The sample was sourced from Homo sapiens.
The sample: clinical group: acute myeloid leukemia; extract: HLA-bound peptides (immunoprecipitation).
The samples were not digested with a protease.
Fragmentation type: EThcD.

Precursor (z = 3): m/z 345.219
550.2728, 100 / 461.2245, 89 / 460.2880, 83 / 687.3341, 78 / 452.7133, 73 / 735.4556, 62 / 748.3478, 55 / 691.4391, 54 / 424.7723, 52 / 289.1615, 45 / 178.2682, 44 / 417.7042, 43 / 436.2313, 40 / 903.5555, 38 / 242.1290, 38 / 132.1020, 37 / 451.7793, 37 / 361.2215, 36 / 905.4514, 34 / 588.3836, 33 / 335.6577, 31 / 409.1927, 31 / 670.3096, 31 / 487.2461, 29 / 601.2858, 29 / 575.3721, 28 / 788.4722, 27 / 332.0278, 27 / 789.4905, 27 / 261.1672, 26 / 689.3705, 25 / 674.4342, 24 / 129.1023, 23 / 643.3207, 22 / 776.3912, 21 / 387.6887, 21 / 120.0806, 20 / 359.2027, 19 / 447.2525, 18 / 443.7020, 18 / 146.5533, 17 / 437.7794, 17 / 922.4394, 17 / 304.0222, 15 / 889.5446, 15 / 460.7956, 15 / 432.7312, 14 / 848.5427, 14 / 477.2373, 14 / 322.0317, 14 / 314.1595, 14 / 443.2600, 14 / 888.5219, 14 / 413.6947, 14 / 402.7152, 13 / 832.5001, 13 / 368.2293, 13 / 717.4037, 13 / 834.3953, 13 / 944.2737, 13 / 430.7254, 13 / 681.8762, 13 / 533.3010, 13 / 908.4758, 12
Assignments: 460.2880 c4, 735.4556 c6, 424.7723 c7 2+, 132.1020 y1, 451.7793 b8 2+, 361.2215 c3, 588.3836 c5, 575.3721 z5, 788.4722 z7, 789.4905 z7+H, 674.4342 z6, 120.0806 immonium F, 848.5427 c7, 443.2600 b4, 888.5219 y8-NH3, 368.2293 c6 2+
Match: KTNVKFLAI - 0.99
Molecular formula: C49H84N12O12
Monoisotopic mass: 1032.6332 Da
Cleavages seen: 7 of 8
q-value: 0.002
Protein match: Catenin beta-1 (CTNNB1, P35222)
Protein positions: 288-296
Precursor neutral mass: 1032.635 Da